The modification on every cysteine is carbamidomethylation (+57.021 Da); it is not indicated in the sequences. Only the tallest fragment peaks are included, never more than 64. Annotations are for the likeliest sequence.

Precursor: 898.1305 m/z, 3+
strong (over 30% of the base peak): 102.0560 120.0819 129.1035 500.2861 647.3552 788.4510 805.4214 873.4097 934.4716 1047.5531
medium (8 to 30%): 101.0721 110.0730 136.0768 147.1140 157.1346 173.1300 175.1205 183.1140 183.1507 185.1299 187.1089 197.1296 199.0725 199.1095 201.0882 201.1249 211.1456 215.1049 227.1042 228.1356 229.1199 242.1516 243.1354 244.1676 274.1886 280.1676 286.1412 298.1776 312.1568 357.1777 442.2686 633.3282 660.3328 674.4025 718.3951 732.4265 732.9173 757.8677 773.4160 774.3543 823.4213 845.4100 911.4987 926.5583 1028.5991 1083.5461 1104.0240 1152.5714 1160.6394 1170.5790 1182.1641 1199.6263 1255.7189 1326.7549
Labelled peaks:
m/z 120.08: immonium F
m/z 873.41: b8
m/z 500.29: y4
m/z 934.47: y8
m/z 1047.55: y9
m/z 805.42: y7
m/z 647.36: y5
m/z 102.06: immonium E
m/z 718.40: y6
m/z 175.12: y1
m/z 227.10: int(PE)
m/z 823.42: b15 2+
m/z 183.11: int(IS-H2O)
m/z 1083.55: b10
m/z 183.15: int(PI-CO)
m/z 101.07: immonium Q
m/z 211.15: int(PI)
m/z 201.12: int(IS)
m/z 298.18: int(PIS)
m/z 1160.64: y10
m/z 280.17: int(PIS-H2O)
m/z 197.13: int(VP)
m/z 229.12: int(EV)
m/z 243.14: int(LE)
m/z 173.13: int(IS-CO)
m/z 757.87: b14-H2O 2+
m/z 242.15: int(QL)
m/z 199.11: int(PE-CO)
m/z 1170.58: b11
m/z 774.35: b7
m/z 442.27: int(SQLL)
m/z 1152.57: b11-H2O
m/z 274.19: y2
ID: SGERETNVPISFSQLLESAFPEVR
Certainty: confident, 99%
Not ruled out: nothing close
Monoisotopic mass: 2691.3504 Da; Precursor mass error: +7.1 ppm; Source protein: tRNA (32-2'-O)-methyltransferase regulator THADA (THADA, Q6YHU6); Residues: 1534-1557; Protein's organism: Homo sapiens; Residues the ladder does not order: S1-N7, P9-I10, F12-Q14, P21-E22

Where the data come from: The sample under study is from Homo sapiens. The sample: material: cell line; strain: TYKNU. The digest was prepared with trypsin. Fragmentation was done with HCD.